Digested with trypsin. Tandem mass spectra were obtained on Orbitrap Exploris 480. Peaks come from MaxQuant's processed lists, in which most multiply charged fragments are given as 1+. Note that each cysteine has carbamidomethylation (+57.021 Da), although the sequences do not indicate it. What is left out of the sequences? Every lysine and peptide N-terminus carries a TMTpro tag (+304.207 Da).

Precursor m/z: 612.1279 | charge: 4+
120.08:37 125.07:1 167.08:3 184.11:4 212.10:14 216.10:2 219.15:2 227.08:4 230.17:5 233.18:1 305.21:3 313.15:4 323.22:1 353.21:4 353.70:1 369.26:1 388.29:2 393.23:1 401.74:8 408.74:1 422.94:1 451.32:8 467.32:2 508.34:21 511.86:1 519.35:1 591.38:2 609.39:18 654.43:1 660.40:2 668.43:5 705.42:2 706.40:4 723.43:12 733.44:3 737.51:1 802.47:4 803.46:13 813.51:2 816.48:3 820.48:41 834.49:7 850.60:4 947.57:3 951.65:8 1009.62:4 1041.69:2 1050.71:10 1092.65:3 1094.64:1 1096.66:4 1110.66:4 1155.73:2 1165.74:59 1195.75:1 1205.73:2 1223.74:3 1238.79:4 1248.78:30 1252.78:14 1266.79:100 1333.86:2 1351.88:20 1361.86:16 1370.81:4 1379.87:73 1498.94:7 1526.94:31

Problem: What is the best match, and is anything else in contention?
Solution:
  LTVDTIFVPNTGKK (confidence 0.98)

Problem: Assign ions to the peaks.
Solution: 120.08 Imm-F, 1252.78 y6, 451.32 y1, 834.49 b5, 816.48 b5-H2O, 947.57 b6, 733.44 b4, 305.21 intact tag, 1041.69 y4, 1155.73 y5, 1094.64 b7, 519.35 b2

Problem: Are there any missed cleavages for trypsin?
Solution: 1 in total, after K13.

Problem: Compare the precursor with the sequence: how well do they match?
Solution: Error 0.0 ppm vs. calculated m/z 612.1279.

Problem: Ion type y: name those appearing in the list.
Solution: y1, y4, y5 and y6.